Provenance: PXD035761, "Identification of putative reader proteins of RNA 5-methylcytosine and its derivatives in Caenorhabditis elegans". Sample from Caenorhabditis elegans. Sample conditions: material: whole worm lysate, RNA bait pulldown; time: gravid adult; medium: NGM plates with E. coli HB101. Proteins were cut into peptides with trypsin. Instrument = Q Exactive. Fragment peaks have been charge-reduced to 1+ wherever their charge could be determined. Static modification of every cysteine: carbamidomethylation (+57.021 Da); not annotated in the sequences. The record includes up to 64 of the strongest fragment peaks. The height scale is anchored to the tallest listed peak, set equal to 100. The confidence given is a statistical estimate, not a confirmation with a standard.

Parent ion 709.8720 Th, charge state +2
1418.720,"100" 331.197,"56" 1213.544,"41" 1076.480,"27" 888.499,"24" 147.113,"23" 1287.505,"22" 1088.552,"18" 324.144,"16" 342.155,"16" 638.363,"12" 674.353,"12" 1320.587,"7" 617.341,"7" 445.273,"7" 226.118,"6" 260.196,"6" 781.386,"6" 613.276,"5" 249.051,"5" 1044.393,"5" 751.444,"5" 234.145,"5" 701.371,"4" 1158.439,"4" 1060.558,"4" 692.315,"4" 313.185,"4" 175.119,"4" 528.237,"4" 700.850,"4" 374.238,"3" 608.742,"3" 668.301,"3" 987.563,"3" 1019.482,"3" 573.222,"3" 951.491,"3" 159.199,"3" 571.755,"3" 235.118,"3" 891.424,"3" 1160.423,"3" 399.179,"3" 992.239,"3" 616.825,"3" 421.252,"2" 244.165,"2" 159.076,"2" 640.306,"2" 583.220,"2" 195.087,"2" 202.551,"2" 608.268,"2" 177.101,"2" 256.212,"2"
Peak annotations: y3 at 331.197 | y8 at 888.499 | y1 at 147.113 | b11 at 1088.552 | y6 at 638.363 | y13^2 at 674.353 | b8 at 781.386 | y7 at 751.444 | y2 at 234.145 | p-NH3^2 at 701.371 | a11 at 1060.558 | y3-H2O at 313.185 | b7 at 668.301 | y9 at 987.563 | b10 at 951.491 | internal HIGI at 421.252 | a2 at 159.076 | a7 at 640.306
Best match: AN[Deamidated]GSTVHIGIHPSK - 80%
Observed mass: 1417.729 Da